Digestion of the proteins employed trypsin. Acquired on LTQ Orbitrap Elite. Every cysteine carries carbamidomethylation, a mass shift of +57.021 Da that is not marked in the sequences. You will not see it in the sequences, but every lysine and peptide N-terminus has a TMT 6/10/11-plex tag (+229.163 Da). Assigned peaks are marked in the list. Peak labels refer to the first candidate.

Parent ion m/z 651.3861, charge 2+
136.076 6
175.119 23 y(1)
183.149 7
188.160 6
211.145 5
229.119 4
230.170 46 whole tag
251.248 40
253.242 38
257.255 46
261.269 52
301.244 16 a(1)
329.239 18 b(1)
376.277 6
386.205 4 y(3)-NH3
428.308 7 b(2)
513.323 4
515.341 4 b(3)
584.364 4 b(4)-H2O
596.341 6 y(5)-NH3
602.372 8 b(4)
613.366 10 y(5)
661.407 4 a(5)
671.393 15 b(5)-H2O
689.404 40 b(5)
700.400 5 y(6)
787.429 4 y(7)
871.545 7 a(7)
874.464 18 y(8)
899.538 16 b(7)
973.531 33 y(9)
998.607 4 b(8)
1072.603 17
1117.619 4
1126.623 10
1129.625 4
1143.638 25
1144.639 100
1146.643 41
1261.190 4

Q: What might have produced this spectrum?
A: VVSSSPIVER
Certainty: 99%

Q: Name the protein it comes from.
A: Septin 7 (MGAL_10B012631, A0A8B6EAT0), residues 48 to 57.

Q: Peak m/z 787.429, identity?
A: The signal at m/z 787.429 corresponds to y(7), namely the last 7 residues (SSPIVER), charge 1+.

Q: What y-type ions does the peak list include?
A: y1, y5, y6, y7, y8 and y9.

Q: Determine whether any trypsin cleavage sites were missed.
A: The peptide contains none.